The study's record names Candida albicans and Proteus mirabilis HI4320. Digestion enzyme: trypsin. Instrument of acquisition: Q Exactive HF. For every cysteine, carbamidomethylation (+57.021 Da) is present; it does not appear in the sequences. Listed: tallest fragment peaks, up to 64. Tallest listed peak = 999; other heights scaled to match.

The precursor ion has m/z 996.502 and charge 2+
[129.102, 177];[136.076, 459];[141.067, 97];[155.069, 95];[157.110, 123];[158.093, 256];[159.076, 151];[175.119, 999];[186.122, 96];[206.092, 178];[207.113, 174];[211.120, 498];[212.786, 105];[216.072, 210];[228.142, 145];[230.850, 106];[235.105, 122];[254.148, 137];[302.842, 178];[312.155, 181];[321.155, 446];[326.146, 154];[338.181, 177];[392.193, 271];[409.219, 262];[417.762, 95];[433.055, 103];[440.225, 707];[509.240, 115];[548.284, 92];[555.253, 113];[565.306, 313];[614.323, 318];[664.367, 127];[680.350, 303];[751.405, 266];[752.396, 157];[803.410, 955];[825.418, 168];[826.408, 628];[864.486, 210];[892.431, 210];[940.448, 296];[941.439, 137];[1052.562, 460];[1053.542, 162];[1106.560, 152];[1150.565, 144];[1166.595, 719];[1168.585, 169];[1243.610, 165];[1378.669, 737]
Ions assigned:
175.119: y1
338.181: y2
409.219: y3
565.306: y5
664.367: y6
751.405: y7
864.486: y8
1052.562: y10
1166.595: y11
1378.669: y13
803.410: y15++
159.076: b2
614.323: b6
826.408: b8
940.448: b9
157.110: y1-H2O
158.093: y1-NH3
321.155: y2-NH3
392.193: y3-NH3
548.284: y5-NH3
141.067: b2-H2O
254.148: b3-H2O
207.113: int. AY-CO
235.105: int. AY
440.225: int. N(deam)ARP
136.076: Y immonium
Top candidate: GTLN(deam)ARPDNGMLSVGVAYR [high]
Elemental formula: C84H138N26O28S
Explained intensity: 69%
Backbone bonds with an ion: 12 of 18
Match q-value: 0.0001
From protein: Outer membrane protein A (ompA, B4EVD6)
Residues: 186-204
Observed mass: 1990.989 Da
Residues whose order the peaks leave open: G1-T2, L3-N4, A5-R6, P7-D8, G10-M11, G15-V16